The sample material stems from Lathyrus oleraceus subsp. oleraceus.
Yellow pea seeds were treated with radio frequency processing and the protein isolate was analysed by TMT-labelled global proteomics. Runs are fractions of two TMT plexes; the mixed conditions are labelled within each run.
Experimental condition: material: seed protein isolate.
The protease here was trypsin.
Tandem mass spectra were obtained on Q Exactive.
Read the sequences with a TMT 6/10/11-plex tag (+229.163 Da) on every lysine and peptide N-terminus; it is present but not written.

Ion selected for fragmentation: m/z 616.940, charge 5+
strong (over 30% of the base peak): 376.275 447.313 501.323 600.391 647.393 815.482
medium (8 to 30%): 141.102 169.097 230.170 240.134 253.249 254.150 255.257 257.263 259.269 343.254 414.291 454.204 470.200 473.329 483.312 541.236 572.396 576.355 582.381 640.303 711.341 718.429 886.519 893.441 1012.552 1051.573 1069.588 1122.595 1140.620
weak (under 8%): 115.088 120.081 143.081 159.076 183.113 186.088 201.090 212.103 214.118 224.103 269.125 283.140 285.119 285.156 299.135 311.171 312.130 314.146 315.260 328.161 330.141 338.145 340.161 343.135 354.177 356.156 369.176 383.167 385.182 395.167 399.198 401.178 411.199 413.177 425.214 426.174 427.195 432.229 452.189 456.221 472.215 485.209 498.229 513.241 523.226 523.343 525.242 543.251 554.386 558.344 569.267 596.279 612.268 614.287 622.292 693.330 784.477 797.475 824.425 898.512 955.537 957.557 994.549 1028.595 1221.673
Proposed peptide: LASVPSGGGGGAVALSAASGGGAAAAAPAAEAK
Certainty: 99%
Chemical formula: C126[13C]8H224N36[15N]2O44
Calculated mass: 3079.6668 Da
Source protein: Uncharacterized protein (KIW84_057178, A0A9D5AMG1)
Annotation: {"115.088": "internal AA-CO", "141.102": "internal AP-CO", "143.081": "internal AA", "159.076": "internal AS", "169.097": "internal AP", "186.088": "internal GGA", "214.118": "internal AAA", "230.170": "tag ion", "240.134": "internal AAP", "285.156": "internal GGAV", "299.135": "internal PSGG", "311.171": "internal AAAP", "315.260": "a1", "343.254": "b1", "356.156": "internal PSGGG", "369.176": "internal PAAE", "376.275": "y1", "413.177": "internal PSGGGG", "414.291": "b2", "447.313": "y2", "473.329": "a3", "483.312": "b3-H2O", "501.323": "b3", "558.344": "y3-H2O", "572.396": "a4", "576.355": "y3", "582.381": "b4-H2O", "600.391": "b4", "647.393": "y4", "718.429": "y5", "784.477": "b6", "797.475": "y6-H2O", "815.482": "y6", "886.519": "y7", "898.512": "b8", "955.537": "b9", "957.557": "y8", "994.549": "b10-H2O", "1028.595": "y9", "1051.573": "b11-H2O", "1069.588": "b11", "1140.620": "b12", "1221.673": "b13-H2O"}